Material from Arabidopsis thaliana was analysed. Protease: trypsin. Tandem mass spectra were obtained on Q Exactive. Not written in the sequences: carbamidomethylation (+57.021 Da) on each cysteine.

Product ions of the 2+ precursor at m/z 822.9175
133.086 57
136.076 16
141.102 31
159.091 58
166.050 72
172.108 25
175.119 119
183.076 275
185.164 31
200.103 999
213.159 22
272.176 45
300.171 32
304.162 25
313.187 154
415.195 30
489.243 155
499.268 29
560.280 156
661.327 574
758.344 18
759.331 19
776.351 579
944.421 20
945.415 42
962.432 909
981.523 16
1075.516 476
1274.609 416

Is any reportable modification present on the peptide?
No.

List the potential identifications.
EIKAQIWDTAGQER
Certainty: 99%

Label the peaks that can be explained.
| m/z | ion |
|---|---|
| 200.10 | internal AQ |
| 962.43 | y8 |
| 776.35 | y7 |
| 661.33 | y6 |
| 1075.52 | y9 |
| 1274.61 | y11 |
| 560.28 | y5 |
| 489.24 | y4 |
| 313.19 | internal AQI |
| 175.12 | y1 |
| 159.09 | Imm-W |
| 272.18 | internal IW-CO |
| 945.42 | y8-NH3 |
| 300.17 | internal IW |
| 415.20 | y3-NH3 |
| 499.27 | internal AQIW |
| 304.16 | y2 |
| 172.11 | internal AQ-CO |
| 944.42 | y8-H2O |
| 759.33 | y7-NH3 |
| 758.34 | y7-H2O |

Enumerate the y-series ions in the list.
y1, y2, y4, y5, y6, y7, y8, y9 and y11.